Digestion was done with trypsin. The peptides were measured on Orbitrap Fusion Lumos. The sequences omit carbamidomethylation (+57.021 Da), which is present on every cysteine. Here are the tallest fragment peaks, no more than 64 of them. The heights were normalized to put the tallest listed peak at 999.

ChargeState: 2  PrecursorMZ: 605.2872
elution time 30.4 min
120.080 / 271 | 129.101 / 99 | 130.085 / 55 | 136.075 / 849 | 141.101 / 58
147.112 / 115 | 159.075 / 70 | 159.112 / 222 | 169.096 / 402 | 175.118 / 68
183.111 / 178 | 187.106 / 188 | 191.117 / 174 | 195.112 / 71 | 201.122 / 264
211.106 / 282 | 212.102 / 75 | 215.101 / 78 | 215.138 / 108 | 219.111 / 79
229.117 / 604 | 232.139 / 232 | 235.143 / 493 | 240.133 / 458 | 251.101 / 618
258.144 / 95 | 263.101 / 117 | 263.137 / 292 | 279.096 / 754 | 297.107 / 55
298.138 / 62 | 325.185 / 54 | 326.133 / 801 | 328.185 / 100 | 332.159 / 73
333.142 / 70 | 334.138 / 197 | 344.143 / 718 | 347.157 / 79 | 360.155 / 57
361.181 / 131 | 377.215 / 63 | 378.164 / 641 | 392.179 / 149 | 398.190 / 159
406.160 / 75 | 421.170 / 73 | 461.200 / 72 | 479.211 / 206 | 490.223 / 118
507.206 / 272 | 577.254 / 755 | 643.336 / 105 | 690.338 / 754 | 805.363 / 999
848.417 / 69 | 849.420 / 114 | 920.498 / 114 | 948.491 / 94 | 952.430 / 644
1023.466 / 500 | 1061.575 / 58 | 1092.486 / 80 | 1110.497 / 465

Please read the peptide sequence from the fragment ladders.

With a charge of 2+, the precursor at m/z 605.2872 amounts to 1208.560 Da as a neutral molecule.

y ions read from the C-terminal end; the starting point is water plus a proton (19.018):
y1 175.118: +156.100 = R
y2 232.139: +57.021 = G
y3 361.181: +129.042 = E
y4 490.223: +129.042 = E
y5 577.254: +87.031 = S
y6 690.338: +113.084 = L/I
y7 805.363: +115.025 = D
y8 952.430: +147.067 = F
y9 1023.466: +71.036 = A
y10 1110.497: +87.031 = S
Last y -> MH+ (whole peptide): 99.07 = V

b-ion series, N-terminus onward, starting at 1.007 (a proton):
b ion 187.106: +186.099 = a gap that may be W, or S + V (this step gives no order)
b ion 258.144: +71.038 = A

The matching sequence is VSAFDISEEGR, which has a calculated mass of 1208.567 Da. Telling L from I takes more than these masses.

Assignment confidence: 0.99
Matched peaks: immonium F at 120.080 | a2 at 159.112 | b2-18 at 169.096 | y1 at 175.118 | b2 at 187.106 | y2 at 232.139 | b3-18 at 240.133 | b3 at 258.144 | internal AFD at 334.138 | y3 at 361.181 | internal SAFD at 421.170 | y4 at 490.223 | y5 at 577.254 | y6 at 690.338 | y7 at 805.363 | y8 at 952.430 | y9 at 1023.466 | y10-18 at 1092.486 | y10 at 1110.497